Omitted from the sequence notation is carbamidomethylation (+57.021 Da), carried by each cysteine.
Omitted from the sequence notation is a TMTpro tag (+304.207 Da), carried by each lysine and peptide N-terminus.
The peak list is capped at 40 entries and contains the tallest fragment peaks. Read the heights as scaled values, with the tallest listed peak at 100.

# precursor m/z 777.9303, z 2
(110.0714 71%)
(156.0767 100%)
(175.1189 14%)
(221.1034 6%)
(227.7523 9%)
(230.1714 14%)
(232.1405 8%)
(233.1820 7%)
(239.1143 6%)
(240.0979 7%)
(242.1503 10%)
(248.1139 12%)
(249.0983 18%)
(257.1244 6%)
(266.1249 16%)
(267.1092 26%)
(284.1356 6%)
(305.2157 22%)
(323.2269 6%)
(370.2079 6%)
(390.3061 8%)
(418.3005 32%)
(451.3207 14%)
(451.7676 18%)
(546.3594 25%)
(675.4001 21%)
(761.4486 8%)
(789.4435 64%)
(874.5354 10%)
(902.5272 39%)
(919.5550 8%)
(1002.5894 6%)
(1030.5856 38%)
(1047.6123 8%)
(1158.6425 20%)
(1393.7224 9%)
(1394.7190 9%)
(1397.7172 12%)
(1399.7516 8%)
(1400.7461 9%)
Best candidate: LQENLQQLQH
Posterior probability: 99%
Other candidates: none close
Modifications: only the fixed ones
Calculated mass: 1553.8486 Da
Error: -1.7 ppm
Intensity explained: 72%
Cleavages seen: 9 of 9
Protein: Syntaxin-12 (STX12, Q86Y82)
Species: Homo sapiens
Measured neutral mass: 1553.846 Da
Cleavage: one end was not made by the enzyme
Residues whose order the peaks leave open: none
Labelled peaks:
y1	156.0767
y2	284.1356
b1	418.3005
b2	546.3594
b3	675.4001
b4	789.4435
b5	902.5272
b6	1030.5856
b7	1158.6425
y2-H2O	266.1249
y2-NH3	267.1092
a1	390.3061
a4	761.4486
a5	874.5354
a6	1002.5894
int(LQ)	242.1503
int(QQ)	257.1244
int(LQQ)	370.2079
imm(H)	110.0714
cleaved tag	305.2157

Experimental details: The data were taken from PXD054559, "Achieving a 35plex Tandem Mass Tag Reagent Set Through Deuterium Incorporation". Sample species: Homo sapiens. Sample conditions: material: cells. Protease used: trypsin. Ions fragmented via HCD.